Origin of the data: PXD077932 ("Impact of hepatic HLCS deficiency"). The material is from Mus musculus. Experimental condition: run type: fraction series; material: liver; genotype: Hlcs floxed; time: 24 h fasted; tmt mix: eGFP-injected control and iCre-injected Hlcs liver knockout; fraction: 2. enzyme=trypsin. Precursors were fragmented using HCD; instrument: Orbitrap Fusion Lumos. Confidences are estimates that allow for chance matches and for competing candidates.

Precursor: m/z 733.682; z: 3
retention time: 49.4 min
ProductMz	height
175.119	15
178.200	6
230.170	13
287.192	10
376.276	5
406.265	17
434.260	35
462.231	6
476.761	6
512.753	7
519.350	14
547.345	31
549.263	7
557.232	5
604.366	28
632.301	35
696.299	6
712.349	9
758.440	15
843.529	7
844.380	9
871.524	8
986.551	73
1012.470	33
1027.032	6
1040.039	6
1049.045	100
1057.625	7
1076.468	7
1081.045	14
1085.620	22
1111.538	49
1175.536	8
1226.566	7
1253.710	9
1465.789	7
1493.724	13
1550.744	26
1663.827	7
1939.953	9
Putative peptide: [TMT6plex]-GFIGPGIDVPAPDM[Oxidation]STGER with a calcium ion in place of two protons (+37.947 Da); the site is not settled
Reliability: 0.90
Protein match: Glutamate dehydrogenase 1, mitochondrial (Glud1, P26443)
Position in protein: 213-231
Protein's organism: Mus musculus
Measured neutral mass: 2198.024 Da
What each peak is:
175.119  y1
230.170  tag ion
287.192  b1
406.265  a2
434.260  b2
462.231  y4
519.350  a3
547.345  b3
549.263  y5
604.366  b4
632.301  y6-CH4SO
696.299  y6
712.349  p-CH4SO(3+)
758.440  b6
843.529  a7
844.380  y8-CH4SO
871.524  b7
1012.470  y10-CH4SO
1076.468  y10
1111.538  y11-CH4SO
1175.536  y11